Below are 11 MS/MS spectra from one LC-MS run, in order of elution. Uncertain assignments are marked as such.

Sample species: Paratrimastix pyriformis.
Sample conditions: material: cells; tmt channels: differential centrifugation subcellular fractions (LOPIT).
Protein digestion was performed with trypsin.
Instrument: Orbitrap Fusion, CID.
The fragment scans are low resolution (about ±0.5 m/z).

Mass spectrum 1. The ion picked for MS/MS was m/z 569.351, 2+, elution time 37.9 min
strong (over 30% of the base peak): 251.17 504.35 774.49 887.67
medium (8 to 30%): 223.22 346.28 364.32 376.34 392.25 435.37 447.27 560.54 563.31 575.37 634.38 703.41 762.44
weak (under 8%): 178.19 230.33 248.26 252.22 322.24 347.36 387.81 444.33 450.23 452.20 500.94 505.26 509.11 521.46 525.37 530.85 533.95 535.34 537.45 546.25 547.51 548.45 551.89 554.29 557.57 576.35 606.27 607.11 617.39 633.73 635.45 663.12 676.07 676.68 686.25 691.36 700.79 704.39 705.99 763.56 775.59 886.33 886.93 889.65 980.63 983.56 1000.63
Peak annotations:
- y1 +K[TMT6plex], 376.34
- y2 +A, 447.27
- y3 +G, 504.35
- y4 +A, 575.37
- y5 +Q, 703.41
- y6 +A, 774.49
- y7 +I, 887.67
- y7²⁺, 444.33
- y8 +I, 1000.63
- y8²⁺, 500.94
- b2 +HI, 251.17
- b3 +I, 364.32
- b4 +A, 435.37
- b5 +Q, 563.31
- b6 +A, 634.38
- b7 +G, 691.36
- b8 +A, 762.44
- b3-H2O, 346.28
- b5-NH3, 546.25
- a2, 223.22
- a5, 535.34
- prec-H2O²⁺, 560.54
- y3 13C, 505.26
- y4 13C, 576.35
- b6 13C, 635.45
- y5 13C, 704.39
- b8 13C, 763.56
- y6 13C, 775.59
Match: HIIAQAGAK[TMT6plex] - high

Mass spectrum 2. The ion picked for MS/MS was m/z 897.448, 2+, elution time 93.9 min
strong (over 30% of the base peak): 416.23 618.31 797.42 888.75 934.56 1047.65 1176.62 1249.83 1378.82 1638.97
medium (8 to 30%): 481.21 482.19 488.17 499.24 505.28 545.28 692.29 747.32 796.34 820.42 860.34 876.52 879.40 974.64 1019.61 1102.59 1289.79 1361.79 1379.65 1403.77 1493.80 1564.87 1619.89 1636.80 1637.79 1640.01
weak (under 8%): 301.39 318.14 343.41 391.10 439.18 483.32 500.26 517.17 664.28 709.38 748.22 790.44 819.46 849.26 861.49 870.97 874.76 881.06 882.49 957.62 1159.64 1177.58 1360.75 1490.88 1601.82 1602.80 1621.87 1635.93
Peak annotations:
- y3 +SER, 391.10
- y4 +N, 505.28
- y5 +L, 618.31
- y6 +E, 747.32
- y7 +I, 860.34
- y8 +N, 974.64
- y9 +Q, 1102.59
- y10 +F, 1249.83
- y11 +E, 1378.82
- y12 +N[Deamidated], 1493.80
- b1 +[TMT6plex]-A, 301.39
- b2 +N[Deamidated], 416.23
- b3 +E, 545.28
- b4 +F, 692.29
- b5 +Q, 820.42
- b6 +N, 934.56
- b7 +I, 1047.65
- b8 +E, 1176.62
- b9 +L, 1289.79
- b10 +N, 1403.77
- b11 +S, 1490.88
- b12 +E, 1619.89
- y8-NH3, 957.62
- y11-H2O, 1360.75
- y11-NH3, 1361.79
- b8-NH3, 1159.64
- b12-H2O, 1601.82
- a3, 517.17
- a4, 664.28
- a7, 1019.61
- y8²⁺ or y4-NH3, 488.17
- prec-H2O²⁺, 888.75
- y6 13C, 748.22
- y7 13C, 861.49
- b8 13C, 1177.58
- y11 13C, 1379.65
Match: [TMT6plex]-AN[Deamidated]EFQNIELNSER - high

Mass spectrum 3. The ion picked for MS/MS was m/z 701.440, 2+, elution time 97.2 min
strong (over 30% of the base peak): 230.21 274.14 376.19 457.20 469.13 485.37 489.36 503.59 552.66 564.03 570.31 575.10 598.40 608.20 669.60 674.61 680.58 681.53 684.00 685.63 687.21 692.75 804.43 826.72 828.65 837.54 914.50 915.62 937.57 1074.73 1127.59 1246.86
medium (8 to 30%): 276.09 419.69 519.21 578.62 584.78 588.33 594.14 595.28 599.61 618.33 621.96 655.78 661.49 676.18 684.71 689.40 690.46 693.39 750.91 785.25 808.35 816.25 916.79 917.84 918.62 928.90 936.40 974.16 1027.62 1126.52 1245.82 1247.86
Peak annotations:
- y1 +K[TMT6plex], 376.19
- y2 +I, 489.36
- y3 +E, 618.33
- y5 +GQ[Deamidated], 804.43
- b3 +[TMT6plex]-VGV, 485.37
- b4 +I, 598.40
- a3, 457.20
- prec-H2O²⁺, 692.75
Match: [TMT6plex]-VGVIGQ[Deamidated]EIK[TMT6plex] - medium

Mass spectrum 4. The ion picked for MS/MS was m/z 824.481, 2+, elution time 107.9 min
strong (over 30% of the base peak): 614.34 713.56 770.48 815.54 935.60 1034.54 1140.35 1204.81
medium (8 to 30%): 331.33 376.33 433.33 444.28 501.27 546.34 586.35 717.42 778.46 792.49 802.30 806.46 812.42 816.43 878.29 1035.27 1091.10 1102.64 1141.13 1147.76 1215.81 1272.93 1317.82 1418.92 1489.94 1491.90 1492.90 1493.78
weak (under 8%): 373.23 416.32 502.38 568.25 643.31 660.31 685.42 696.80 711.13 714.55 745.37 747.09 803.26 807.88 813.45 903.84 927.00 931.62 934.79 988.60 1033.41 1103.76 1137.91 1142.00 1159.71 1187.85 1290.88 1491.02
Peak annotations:
- y1 +K[TMT6plex], 376.33
- y2 +G, 433.33
- y3 +I, 546.34
- y6 +C[Carbamidomethyl]GN[Deamidated], 878.29
- y7 +G, 935.60
- y8 +V, 1034.54
- y9 +L, 1147.76
- y10 +G, 1204.81
- y11 +L, 1317.82
- b1 +[TMT6plex]-T, 331.33
- b2 +L, 444.28
- b3 +G, 501.27
- b4 +L, 614.34
- b5 +V, 713.56
- b6 +G, 770.48
- b9 +C[Carbamidomethyl]GN[Deamidated], 1102.64
- b10 +I, 1215.81
- b11 +G, 1272.93
- y4-H2O, 643.31
- a4, 586.35
- a5, 685.42
- prec-H2O²⁺, 815.54
- b3 13C, 502.38
- b5 13C, 714.55
- b9 13C, 1103.76
Match: [TMT6plex]-TLGLVGC[Carbamidomethyl]GN[Deamidated]IGK[TMT6plex] - very low

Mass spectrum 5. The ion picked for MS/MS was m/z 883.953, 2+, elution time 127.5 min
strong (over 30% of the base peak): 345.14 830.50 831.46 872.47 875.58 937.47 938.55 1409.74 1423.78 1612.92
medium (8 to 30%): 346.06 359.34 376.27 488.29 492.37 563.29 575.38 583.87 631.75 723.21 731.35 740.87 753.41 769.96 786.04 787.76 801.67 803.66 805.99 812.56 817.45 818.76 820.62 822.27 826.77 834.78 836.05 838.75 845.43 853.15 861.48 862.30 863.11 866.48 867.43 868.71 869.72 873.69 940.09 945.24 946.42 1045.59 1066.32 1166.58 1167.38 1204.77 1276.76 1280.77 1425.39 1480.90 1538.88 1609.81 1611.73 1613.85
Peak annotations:
- y3 +ALR, 359.34
- y4 +E, 488.29
- y7 +QTL, 830.50
- y10 +C[Carbamidomethyl]VD, 1204.77
- b1 +[TMT6plex]-N[Deamidated], 345.14
- b2 +F, 492.37
- b3 +A, 563.29
- b4 +C[Carbamidomethyl], 723.21
- b5 +V, 822.27
- b6 +D, 937.47
- b8 +QT, 1166.58
- y7-H2O, 812.56
- y7 13C, 831.46
Match: [TMT6plex]-N[Deamidated]FAC[Carbamidomethyl]VDQTLEALR - fairly high

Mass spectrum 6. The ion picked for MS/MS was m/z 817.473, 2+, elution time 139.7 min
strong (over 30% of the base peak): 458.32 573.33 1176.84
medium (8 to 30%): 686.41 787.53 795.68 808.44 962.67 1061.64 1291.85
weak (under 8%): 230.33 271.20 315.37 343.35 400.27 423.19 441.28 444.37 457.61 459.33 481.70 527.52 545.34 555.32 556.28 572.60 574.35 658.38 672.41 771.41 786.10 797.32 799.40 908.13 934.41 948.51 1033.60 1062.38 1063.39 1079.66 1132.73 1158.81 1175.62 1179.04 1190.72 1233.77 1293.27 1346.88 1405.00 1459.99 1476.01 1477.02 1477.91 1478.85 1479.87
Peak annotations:
- y4, 458.32
- y6 +VN[Deamidated], 672.41
- y8 +EF, 948.51
- y10 +EL, 1190.72
- y11 +T, 1291.85
- b1 +[TMT6plex]-L, 343.35
- b2 +T, 444.37
- b4 +EL, 686.41
- b6 +EF, 962.67
- b8 +VN[Deamidated], 1176.84
- b9 +G, 1233.77
- b10 +I, 1346.88
- b11 +I, 1459.99
- y2-NH3, 271.20
- y4-NH3, 441.28
- b8-H2O, 1158.81
- a1, 315.37
- a3, 545.34
- a5, 787.53
- a7, 1033.60
- y5 or b3, 573.33
- y9 or b7, 1061.64
- prec-H2O²⁺, 808.44
- y4 13C, 459.33
Match: [TMT6plex]-LTELEFVN[Deamidated]GIIR - fairly high

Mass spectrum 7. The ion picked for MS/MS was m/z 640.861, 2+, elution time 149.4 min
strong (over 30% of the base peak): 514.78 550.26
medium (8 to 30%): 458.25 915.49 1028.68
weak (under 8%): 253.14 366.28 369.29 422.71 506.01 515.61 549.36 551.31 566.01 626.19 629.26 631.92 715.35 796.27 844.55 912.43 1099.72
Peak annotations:
- y2 +AY, 253.14
- y3 +L, 366.28
- b5, 844.55
- b6 +A, 915.49
- b7 +L, 1028.68
- b8 +A, 1099.72
- y5-NH3, 549.36
- prec-H2O²⁺, 631.92
Match: [TMT6plex]-LMLQEALAY - fairly high

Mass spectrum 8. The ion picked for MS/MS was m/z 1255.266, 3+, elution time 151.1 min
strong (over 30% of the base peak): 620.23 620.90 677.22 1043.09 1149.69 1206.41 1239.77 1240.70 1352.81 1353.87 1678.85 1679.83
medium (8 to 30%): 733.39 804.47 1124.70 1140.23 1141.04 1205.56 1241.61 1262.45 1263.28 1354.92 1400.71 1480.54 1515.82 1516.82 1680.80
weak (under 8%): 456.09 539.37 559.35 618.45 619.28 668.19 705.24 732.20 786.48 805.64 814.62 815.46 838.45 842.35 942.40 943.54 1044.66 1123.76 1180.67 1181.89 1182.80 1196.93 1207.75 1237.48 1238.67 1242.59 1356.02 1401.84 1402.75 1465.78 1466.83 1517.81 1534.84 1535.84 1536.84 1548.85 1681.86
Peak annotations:
- y2 +YK[TMT6plex], 539.37
- y5 +GLE, 838.45
- y9, 1239.77
- y10 +L, 1352.81
- y10²⁺, 677.22
- y11 +I, 1465.78
- y11²⁺, 733.39
- y18²⁺, 1181.89
- b4, 618.45
- b6 +SV, 804.47
- b9 +SC[Carbamidomethyl]E, 1180.67
- b11 +GY, 1400.71
- b12 +D, 1515.82
- b13 +Y, 1678.85
- b19²⁺, 1205.56
- b20²⁺ +L, 1262.45
- b6-H2O, 786.48
- b18-H2O²⁺, 1140.23
- b6 13C, 805.64
- y9 13C, 1240.70
- y10 13C, 1353.87
- b11 13C, 1401.84
- y11 13C, 1466.83
- b13 13C, 1679.83
Match: [TMT6plex]-FGALSVSC[Carbamidomethyl]EGYDYPDDQYILPGSC[Carbamidomethyl]GLEYK[TMT6plex] isolated at M+2 - fairly high / [TMT6plex]-FGALSVSC[Carbamidomethyl]EGYDYPDDQ[Deamidated]YILPGSC[Carbamidomethyl]GLEYK[TMT6plex] isolated at M+1 - very low
Either deamidation, or the instrument picked a heavier isotope.

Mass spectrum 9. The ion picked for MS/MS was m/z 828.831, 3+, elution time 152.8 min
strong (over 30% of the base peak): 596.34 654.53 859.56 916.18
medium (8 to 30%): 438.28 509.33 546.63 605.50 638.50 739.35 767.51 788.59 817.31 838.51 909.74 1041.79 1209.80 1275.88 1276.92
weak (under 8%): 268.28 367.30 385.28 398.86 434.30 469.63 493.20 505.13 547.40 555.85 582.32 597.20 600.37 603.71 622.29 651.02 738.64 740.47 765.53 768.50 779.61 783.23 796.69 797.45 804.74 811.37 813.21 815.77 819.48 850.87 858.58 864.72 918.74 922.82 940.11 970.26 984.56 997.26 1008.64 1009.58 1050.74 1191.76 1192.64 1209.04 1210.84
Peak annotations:
- y3 +PLR, 385.28
- y6 +PTA, 654.53
- y7 +L, 767.51
- y8 +A, 838.51
- y9 +A, 909.74
- y10 +V, 1008.64
- y13 +PAV, 1275.88
- y13²⁺, 638.50
- y15²⁺ +TV, 738.64
- b4, 600.37
- b11, 1209.80
- b11²⁺, 605.50
- b14²⁺ +PAV, 739.35
- b15²⁺ +V, 788.59
- b17²⁺ +AA, 859.56
- b18²⁺ +L, 916.18
- b21²⁺ +PTA, 1050.74
- y3-H2O, 367.30
- y4-H2O, 438.28
- b11-H2O, 1191.76
- b21-H2O²⁺, 1041.79
- b11-H2O 13C, 1192.64
- b11 13C, 1210.84
- y13 13C, 1276.92
Match: [TMT6plex]-AQ[Deamidated]AVPVAAATVPAVVAALPTAPLR - fairly high

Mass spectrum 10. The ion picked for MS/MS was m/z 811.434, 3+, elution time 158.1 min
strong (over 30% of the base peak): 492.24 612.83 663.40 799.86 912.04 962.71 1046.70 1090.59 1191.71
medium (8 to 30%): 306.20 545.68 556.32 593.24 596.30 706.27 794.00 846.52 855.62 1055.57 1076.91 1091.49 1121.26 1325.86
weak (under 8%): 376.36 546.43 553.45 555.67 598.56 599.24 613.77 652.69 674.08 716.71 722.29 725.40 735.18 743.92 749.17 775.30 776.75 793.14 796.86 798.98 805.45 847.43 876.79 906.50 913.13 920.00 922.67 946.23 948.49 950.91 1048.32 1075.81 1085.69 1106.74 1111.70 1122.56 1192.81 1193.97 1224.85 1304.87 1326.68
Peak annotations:
- y5, 722.29
- y7 +TV, 922.67
- y9 +PS, 1106.74
- b6, 948.49
- b7 +Y, 1111.70
- b7²⁺, 556.32
- b8²⁺ +I, 612.83
- b9 +T, 1325.86
- b9²⁺, 663.40
- b13²⁺, 855.62
- b14²⁺ +L, 912.04
- b15²⁺ +T, 962.71
- b16²⁺ +W, 1055.57
- b13-H2O²⁺, 846.52
- b16-H2O²⁺, 1046.70
- b9 13C, 1326.68
Match: [TMT6plex]-NELYAQYITPSTVLTWM[Oxidation]R isolated at M+1 - low

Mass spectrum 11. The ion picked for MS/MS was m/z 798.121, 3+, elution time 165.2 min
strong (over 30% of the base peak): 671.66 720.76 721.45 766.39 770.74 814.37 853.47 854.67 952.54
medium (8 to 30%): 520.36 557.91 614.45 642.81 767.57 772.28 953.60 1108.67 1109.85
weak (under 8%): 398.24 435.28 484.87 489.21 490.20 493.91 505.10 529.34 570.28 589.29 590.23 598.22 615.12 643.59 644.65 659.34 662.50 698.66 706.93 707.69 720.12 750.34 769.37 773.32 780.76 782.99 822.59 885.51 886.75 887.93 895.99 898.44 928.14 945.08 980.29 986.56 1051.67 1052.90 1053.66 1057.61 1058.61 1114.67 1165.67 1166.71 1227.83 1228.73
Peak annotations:
- y3 +FLR, 435.28
- y6 +PAY, 766.39
- y7 +S, 853.47
- y8 +V, 952.54
- y9 +V, 1051.67
- y10 +G, 1108.67
- y11 +G, 1165.67
- b5, 659.34
- b6 +I, 772.28
- b7 +L, 885.51
- b8 +T, 986.56
- b9 +A, 1057.61
- b10 +G, 1114.67
- b10²⁺, 557.91
- b11²⁺ +L, 614.45
- b12²⁺ +G, 642.81
- b13²⁺ +G, 671.66
- b14²⁺ +V, 720.76
- b15²⁺ +V, 770.74
- b16²⁺ +S, 814.37
- b21²⁺, 1109.85
- y6 13C, 767.57
- b6 13C, 773.32
- y8 13C, 953.60
Match: [TMT6plex]-SAN[Deamidated]GVILTAGLGGVVSPAYFLR - fairly high